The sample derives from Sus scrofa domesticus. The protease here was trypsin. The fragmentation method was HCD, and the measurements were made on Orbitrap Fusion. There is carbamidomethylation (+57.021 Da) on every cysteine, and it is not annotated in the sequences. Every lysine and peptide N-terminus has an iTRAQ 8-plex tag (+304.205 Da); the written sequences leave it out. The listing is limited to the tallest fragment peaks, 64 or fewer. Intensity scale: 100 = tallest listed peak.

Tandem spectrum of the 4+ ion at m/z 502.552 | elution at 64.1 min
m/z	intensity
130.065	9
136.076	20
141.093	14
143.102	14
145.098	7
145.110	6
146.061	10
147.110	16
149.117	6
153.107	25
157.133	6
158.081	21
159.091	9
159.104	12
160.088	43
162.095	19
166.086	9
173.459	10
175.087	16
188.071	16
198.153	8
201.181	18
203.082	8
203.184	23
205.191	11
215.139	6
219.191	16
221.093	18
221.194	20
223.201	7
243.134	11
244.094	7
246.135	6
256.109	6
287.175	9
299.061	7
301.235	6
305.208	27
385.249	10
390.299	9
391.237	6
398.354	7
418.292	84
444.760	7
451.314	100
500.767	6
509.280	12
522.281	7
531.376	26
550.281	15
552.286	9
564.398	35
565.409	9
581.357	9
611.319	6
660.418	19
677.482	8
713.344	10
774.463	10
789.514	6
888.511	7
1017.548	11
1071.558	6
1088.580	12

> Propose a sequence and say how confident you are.
ILENNEALELLK, 99%

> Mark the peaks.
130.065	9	unknown
136.076	20	unknown
141.093	14	unknown
143.102	14	unknown
145.098	7	unknown
145.110	6	unknown
146.061	10	unknown
147.110	16	unknown
149.117	6	unknown
153.107	25	unknown
157.133	6	unknown
158.081	21	unknown
159.091	9	unknown
159.104	12	unknown
160.088	43	unknown
162.095	19	unknown
166.086	9	unknown
173.459	10	unknown
175.087	16	unknown
188.071	16	unknown
198.153	8	unknown
201.181	18	unknown
203.082	8	unknown
203.184	23	unknown
205.191	11	unknown
215.139	6	unknown
219.191	16	unknown
221.093	18	unknown
221.194	20	unknown
223.201	7	unknown
243.134	11	unknown
244.094	7	unknown
246.135	6	unknown
256.109	6	unknown
287.175	9	unknown
299.061	7	unknown
301.235	6	unknown
305.208	27	whole tag
385.249	10	unknown
390.299	9	a1
391.237	6	unknown
398.354	7	unknown
418.292	84	b1
444.760	7	unknown
451.314	100	y1
500.767	6	unknown
509.280	12	unknown
522.281	7	unknown
531.376	26	b2
550.281	15	unknown
552.286	9	unknown
564.398	35	y2
565.409	9	unknown
581.357	9	unknown
611.319	6	unknown
660.418	19	b3
677.482	8	y3
713.344	10	unknown
774.463	10	b4
789.514	6	unknown
888.511	7	b5
1017.548	11	b6
1071.558	6	b7-NH3
1088.580	12	b7

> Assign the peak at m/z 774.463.
m/z 774.463 represents b4, namely the first 4 residues (ILEN), charge 1+.

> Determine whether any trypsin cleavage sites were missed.
No.

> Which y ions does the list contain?
y1, y2 and y3.